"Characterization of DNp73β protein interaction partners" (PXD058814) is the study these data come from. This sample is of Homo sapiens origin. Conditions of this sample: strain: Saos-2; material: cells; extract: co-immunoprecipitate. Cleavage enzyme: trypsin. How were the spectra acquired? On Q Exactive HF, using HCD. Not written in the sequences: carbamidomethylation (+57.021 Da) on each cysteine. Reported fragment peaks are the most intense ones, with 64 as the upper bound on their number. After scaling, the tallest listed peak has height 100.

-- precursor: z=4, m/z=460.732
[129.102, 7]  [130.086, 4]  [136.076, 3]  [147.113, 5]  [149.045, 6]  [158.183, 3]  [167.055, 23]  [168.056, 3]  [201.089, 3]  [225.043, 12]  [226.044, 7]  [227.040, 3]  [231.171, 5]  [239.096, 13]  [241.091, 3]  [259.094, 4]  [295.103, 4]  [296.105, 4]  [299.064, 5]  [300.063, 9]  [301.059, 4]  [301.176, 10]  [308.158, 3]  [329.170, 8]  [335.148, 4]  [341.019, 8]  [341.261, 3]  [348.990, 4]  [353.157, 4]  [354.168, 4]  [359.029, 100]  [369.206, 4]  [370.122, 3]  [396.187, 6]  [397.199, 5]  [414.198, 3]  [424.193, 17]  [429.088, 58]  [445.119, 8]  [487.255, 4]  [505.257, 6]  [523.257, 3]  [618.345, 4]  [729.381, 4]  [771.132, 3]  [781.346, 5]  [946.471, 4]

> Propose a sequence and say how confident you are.
HSQAVEELAEQLEQTK
How sure: 99%

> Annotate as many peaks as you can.
424.193 = b_4 | 129.102 = y_1-18 | 505.257 = y_4 | 147.113 = y_1 | 781.346 = b_7 | 618.345 = y_5 | 487.255 = y_4-18 | 353.157 = b_3 | 729.381 = y_6-17 | 130.086 = y_1-17 | 335.148 = b_3-18 | 946.471 = y_8 | 523.257 = b_5

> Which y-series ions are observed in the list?
y1, y4, y5 and y8.

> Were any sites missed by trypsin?
No.